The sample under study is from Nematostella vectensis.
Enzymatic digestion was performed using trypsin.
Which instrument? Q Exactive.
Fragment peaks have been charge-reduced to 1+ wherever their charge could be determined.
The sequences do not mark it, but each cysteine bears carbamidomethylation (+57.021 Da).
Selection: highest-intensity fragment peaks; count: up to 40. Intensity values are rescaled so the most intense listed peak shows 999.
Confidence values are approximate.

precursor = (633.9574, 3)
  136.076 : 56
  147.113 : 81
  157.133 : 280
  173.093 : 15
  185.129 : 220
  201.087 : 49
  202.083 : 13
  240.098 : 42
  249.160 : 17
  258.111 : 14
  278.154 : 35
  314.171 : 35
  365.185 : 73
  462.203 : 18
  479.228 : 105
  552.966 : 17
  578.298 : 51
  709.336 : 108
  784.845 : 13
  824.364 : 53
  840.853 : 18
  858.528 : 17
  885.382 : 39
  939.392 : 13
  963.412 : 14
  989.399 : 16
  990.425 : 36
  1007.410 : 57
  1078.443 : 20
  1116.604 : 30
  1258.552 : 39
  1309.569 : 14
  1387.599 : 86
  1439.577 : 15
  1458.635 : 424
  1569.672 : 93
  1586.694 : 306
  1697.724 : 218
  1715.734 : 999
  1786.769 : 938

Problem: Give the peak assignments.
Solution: {"1715.73": "y14", "1786.77": "y15", "1458.64": "y12", "1586.69": "y13", "157.13": "a2", "185.13": "b2", "1697.72": "y14-H2O", "709.34": "y6", "479.23": "y4", "1569.67": "y13-NH3", "1387.60": "y11", "147.11": "y1", "365.19": "y3", "136.08": "imm(Y)", "824.36": "y7", "578.30": "y5", "201.09": "internal AE", "240.10": "internal EQ-H2O", "1258.55": "y10", "885.38": "y15-NH3²⁺", "278.15": "y2", "314.17": "b3", "462.20": "y4-NH3", "173.09": "internal AE-CO", "258.11": "internal EQ", "939.39": "y8", "784.85": "y13-H2O²⁺", "202.08": "internal NS"}

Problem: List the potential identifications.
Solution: {"LAEQAERYDDMVNSMK": "99%"}

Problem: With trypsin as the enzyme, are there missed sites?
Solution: The count is 1, after R7.

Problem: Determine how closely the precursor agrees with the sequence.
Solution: A theoretical m/z of 633.9574 puts the error at +0.1 ppm.

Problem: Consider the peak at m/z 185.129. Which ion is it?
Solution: m/z: 185.129 | Ion: b2 | Description: the first 2 residues (LA), charge 1+

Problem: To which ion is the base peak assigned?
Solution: Assignment for m/z 1715.734: y14, i.e. the last 14 residues (EQAERYDDMVNSMK), charge 1+.